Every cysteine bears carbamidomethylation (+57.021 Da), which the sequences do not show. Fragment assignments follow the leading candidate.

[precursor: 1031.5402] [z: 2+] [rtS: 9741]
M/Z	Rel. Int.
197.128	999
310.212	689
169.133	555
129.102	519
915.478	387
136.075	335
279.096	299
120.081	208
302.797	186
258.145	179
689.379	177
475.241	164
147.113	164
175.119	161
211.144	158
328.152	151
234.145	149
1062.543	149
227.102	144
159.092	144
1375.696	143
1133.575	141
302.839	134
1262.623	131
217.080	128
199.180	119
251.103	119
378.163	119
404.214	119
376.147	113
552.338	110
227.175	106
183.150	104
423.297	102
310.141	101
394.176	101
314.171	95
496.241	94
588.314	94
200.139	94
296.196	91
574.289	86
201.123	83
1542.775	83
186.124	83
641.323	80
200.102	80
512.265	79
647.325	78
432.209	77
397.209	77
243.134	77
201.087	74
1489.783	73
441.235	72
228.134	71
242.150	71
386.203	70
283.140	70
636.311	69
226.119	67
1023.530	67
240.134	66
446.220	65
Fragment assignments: 147.113 is y1 +K | 404.214 is y3 +EQ | 689.379 is y6 +TLA | 915.478 is y8 +PE | 1062.543 is y9 +F | 1133.575 is y10 +A | 1262.623 is y11 +E | 1375.696 is y12 +I | 279.096 is b2 +YD | 378.163 is b3 +V | 574.289 is b5 +PV | 129.102 is y1-H2O | 258.145 is y2-NH3 | 386.203 is y3-H2O | 251.103 is a2 | 296.196 is VPV internal | 310.212 is PVI internal | 314.171 is IEA internal | 423.297 is PVII internal | 441.235 is PETL internal | 552.338 is PVIIE internal | 120.081 is Imm-F | 136.075 is Imm-Y
Peptide call: YDVPVIIEAFPETLAEQK (confidence 0.99)
Modifications: none; Elemental formula: C96H148N20O30; Calculated monoisotopic mass: 2061.0670 Da; Mass error: -0.6 ppm; Explained intensity: 45%; Backbone bonds with an ion: 11 of 17; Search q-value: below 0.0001; Source protein: PTS system N,N'-diacetylchitobiose-specific EIIB component (chbB, B4EZW7)

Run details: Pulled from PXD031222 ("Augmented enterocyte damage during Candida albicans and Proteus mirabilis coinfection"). The study covers Candida albicans and Proteus mirabilis HI4320. Conditions of this sample: strain: HI4320; medium: KBM cell culture medium; treatment: none (unconditioned medium); time: 5 h. Cleavage enzyme: trypsin. Instrument of acquisition: Q Exactive HF.